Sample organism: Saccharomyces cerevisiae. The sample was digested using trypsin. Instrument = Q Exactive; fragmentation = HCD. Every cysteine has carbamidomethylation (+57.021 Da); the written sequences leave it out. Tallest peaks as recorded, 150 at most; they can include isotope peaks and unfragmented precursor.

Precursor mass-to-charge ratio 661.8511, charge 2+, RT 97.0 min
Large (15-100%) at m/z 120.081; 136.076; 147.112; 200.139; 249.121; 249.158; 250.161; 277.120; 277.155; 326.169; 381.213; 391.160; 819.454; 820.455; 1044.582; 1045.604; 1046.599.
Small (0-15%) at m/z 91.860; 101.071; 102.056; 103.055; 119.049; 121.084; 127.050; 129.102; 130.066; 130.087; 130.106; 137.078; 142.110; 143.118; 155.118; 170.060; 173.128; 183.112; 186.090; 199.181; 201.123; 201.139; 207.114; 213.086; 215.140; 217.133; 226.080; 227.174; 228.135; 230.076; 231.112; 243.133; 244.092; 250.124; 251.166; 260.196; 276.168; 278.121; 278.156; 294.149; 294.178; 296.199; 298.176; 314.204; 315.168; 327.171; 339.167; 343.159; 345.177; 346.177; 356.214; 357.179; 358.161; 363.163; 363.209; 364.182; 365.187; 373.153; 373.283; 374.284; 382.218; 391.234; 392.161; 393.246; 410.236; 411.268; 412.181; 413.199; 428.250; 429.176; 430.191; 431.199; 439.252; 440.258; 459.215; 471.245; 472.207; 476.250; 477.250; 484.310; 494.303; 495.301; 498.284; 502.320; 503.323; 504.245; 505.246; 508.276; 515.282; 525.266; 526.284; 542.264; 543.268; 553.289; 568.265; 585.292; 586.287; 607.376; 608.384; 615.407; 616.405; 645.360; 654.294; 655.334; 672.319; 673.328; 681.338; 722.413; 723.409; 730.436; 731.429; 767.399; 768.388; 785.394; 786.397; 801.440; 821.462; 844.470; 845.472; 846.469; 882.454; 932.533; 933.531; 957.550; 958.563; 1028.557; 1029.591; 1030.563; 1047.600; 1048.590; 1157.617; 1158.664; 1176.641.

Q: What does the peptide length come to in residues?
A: Number of residues: 11.

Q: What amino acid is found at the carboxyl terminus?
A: Residue: lysine (K).

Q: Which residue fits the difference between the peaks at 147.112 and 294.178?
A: The gap is 147.066, which matches phenylalanine (F), residue mass 147.068.

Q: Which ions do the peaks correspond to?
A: 102.056 is immonium E, 120.081 is immonium F, 121.084 is immonium F isotope, 129.102 is y1-H2O, 130.087 is y1-NH3, 130.106 is y1-H2O isotope, 147.112 is y1, 173.128 is internal IS-CO, 183.112 is internal IS-H2O, 199.181 is internal LI-CO, 200.139 is internal NL-CO, 201.123 is internal IS, 213.086 is internal PD, 226.080 is internal EN-H2O, 227.174 is internal LI, 228.135 is internal NL, 244.092 is internal EN, 249.121 is a2, 250.124 is a2 isotope, 276.168 is y2-H2O, 277.120 is b2, 277.155 is y2-NH3, 278.121 is b2 isotope, 278.156 is y2-NH3 isotope, 294.178 is y2, 296.199 is internal LIS-H2O, 314.204 is internal LIS, 326.169 is internal LPD, 327.171 is internal LPD isotope, 339.167 is internal ENL-H2O, 357.179 is internal ENL, 363.163 is a3, 363.209 is y3-H2O, 364.182 is y3-NH3, 365.187 is y3-NH3 isotope, 373.153 is b3-H2O, 381.213 is y3, 382.218 is y3 isotope, 391.160 is b3, 392.161 is b3 isotope, 410.236 is y7^2, 439.252 is internal LPDL, 440.258 is internal LPDL isotope, 476.250 is a4, 477.250 is a4 isotope, 494.303 is y4, 504.245 is b4, 505.246 is b4 isotope, 515.282 is y9-NH3^2, 526.284 is internal PDLIS, 607.376 is y5, 608.384 is y5 isotope, 722.413 is y6, 801.440 is y7-H2O, 819.454 is y7, 820.455 is y7 isotope, 821.462 is y7 2nd isotope, 932.533 is y8, 933.531 is y8 isotope, 1028.557 is y9-H2O, 1157.617 is y10-H2O

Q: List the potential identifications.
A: FENLPDLISFK
Estimated confidence: near certain